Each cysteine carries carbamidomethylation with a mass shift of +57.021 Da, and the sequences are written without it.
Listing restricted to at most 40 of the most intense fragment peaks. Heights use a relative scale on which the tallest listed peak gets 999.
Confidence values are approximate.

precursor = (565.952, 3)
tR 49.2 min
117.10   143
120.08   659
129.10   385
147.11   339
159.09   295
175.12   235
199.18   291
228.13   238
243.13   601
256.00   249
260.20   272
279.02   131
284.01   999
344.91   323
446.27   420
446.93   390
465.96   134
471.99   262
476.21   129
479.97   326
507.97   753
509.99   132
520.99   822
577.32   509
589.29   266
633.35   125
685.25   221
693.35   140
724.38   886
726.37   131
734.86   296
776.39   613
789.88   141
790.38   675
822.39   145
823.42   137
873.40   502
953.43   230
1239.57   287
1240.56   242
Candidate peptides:
1) VQTKEDGDVFMWLK (99%)
Molecular formula: C77H118N18O23S; Monoisotopic mass: 1694.8338 Da; Cleavages seen: 8 of 13; Protein match: Protein sel-1 homolog 3 (SEL1L3, Q68CR1); Position in protein: 668-681; Taxon: Homo sapiens
Peak annotations:
120.08 → F immonium
129.10 → y1-H2O+
147.11 → y1+
159.09 → W immonium
228.13 → b2+
260.20 → y2+
446.27 → y3+
577.32 → y4+
724.38 → y5+
734.86 → y12++
789.88 → y13-H2O++
790.38 → y13-NH3++
873.40 → b8+
1239.57 → y10+

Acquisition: Sample origin: Homo sapiens. Digestion of the proteins employed trypsin. Tandem mass spectra were obtained by HCD.